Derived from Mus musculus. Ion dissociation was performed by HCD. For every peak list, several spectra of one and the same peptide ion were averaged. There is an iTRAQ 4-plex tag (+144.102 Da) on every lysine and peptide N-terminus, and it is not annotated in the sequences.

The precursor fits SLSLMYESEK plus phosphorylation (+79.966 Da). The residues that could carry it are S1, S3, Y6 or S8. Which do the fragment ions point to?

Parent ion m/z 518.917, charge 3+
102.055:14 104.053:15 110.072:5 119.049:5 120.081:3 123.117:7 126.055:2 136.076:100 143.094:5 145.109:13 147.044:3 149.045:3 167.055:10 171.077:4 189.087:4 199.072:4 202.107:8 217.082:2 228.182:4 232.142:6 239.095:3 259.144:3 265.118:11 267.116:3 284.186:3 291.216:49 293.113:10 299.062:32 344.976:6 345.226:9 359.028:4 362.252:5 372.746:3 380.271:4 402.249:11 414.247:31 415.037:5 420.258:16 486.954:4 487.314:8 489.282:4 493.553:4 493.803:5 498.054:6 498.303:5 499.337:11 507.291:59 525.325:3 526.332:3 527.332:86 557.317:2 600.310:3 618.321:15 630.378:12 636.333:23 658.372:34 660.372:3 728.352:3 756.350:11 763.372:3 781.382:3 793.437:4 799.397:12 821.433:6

The modification resides on S3; written in full, SLS(ph)LMYESEK. Looking at b1+ at 232.142 and b2+ at 345.226, the match is with S3, not with S1. b5+ at 756.350 and y5+ at 799.397 can be matched with the modification on S3, but not with it on Y6. It is S3, and not S8, that fits y3+ at 507.291, y4+ at 636.333 and y5+ at 799.397.

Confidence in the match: 0.99
Peak assignments: 136.076 [Imm-Y], 527.332 [b4-H3PO4+], 507.291 [y3+], 291.216 [y1+], 658.372 [b5-H3PO4+], 414.247 [b3-H3PO4+], 636.333 [y4+], 420.258 [y2+], 618.321 [y4-H2O+], 104.053 [Imm-M], 102.055 [Imm-E], 145.109 [cleaved tag], 799.397 [y5+], 402.249 [y2-H2O+], 756.350 [b5+], 265.118 [internal-YE-CO], 293.113 [internal-YE], 345.226 [b2+], 821.433 [b6-H3PO4+], 232.142 [b1+], 199.072 [internal-ES-H2O], 489.282 [y3-H2O+], 189.087 [internal-ES-CO], 781.382 [y5-H2O+], 728.352 [a5+], 217.082 [internal-ES]